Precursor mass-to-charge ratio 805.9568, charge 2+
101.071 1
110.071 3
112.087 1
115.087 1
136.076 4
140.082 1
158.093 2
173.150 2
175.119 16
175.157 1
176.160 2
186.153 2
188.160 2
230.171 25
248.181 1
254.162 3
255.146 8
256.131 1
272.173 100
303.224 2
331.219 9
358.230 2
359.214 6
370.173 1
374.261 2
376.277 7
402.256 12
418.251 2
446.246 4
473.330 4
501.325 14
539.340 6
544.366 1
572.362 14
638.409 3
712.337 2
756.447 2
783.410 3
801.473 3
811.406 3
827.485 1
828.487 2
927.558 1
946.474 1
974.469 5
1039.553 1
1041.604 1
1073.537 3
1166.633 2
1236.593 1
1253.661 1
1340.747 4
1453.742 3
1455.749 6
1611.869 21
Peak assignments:
mz,ion
112.09,immonium R-NH3
158.09,y1-NH3
175.12,y1
230.17,cleaved tag
254.16,y2-H2O
255.15,y2-NH3
256.13,internal APS
272.17,y2
303.22,a1
331.22,b1
370.17,y3-NH3
374.26,a2
402.26,b2
473.33,a3
501.33,b3
544.37,a4
572.36,b4
756.45,b6
827.49,b7
1039.55,y10
Ranking:
* [+229.1629]-TAVAPSAVNLADPR - 0.99
Modified residues: a TMT 6/10/11-plex tag on the N-terminus; Elemental formula: C67[13C]4H120N19[15N]O22; Precursor mass error: -0.0 ppm; Explained intensity: 67%; Cleavages seen: 8 of 13; From protein: Serine/arginine repetitive matrix protein 2 (SRRM2, Q9UQ35); Location: 2275-2288; Taxon: Homo sapiens; Observed mass: 1609.899 Da; Residues whose order the peaks leave open: P5-S6, V8-D12

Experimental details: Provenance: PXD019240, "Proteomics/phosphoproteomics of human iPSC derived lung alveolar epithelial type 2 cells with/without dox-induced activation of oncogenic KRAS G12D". Species sampled: Homo sapiens. Sample conditions: strain: iPSC line with NKX2-1 GFP and SFTPC tdTomato reporters; material: iPSC-derived alveolar epithelial type 2 cells; genotype: doxycycline-inducible KRAS G12D in AAVS1; extract: whole proteome; tmt mix: doxycycline vs vehicle. enzyme=trypsin. Data were collected on Q Exactive HF-X. Fragment m/z values are singly charged equivalents where a charge could be assigned, and as recorded otherwise.